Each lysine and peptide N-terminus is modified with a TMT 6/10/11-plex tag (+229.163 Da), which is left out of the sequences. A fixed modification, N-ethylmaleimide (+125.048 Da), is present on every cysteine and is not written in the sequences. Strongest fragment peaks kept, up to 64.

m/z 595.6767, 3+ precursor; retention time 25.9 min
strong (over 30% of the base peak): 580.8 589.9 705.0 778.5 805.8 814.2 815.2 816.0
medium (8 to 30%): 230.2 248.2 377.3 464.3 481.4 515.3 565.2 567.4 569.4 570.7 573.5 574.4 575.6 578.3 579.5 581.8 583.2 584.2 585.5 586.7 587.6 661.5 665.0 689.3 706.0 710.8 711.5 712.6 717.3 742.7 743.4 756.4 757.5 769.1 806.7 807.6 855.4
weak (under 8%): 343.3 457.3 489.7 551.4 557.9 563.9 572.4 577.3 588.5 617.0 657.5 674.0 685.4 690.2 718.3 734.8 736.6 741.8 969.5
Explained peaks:
y9^2+: 661.5
y10^2+ +S: 705.0
b1 +F: 377.3
b2 +S: 464.3
b4 +EY: 756.4
b5 +V: 855.4
b6 +N: 969.5
b8^2+ +NG: 570.7
b10^2+ +LK: 805.8
y4-NH3: 685.4
y7^2+ or y2-NH3: 515.3
precursor-H2O^3+: 589.9
b4 13C: 757.5
Peptide candidates:
1) FSEYVNNGLKR (99%)
Modifications: only the fixed ones
Theoretical neutral mass: 1783.9987 Da
Intensity explained: 23%
Backbone bonds with an ion: 7 of 10
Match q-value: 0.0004
Source protein: Mitochondrial import inner membrane translocase subunit Tim21 (Timm21, Q8CCM6)
Location: 178-188
Order not fixed by the main ion series: E3-Y4, N7-G8, L9-K10

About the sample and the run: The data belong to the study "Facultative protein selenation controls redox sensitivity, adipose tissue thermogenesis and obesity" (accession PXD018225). Species: Mus musculus. The proteins underwent trypsin digestion. Fragmentation: CID; instrument: LTQ Orbitrap Velos. Fragment tolerance: 0.5 m/z.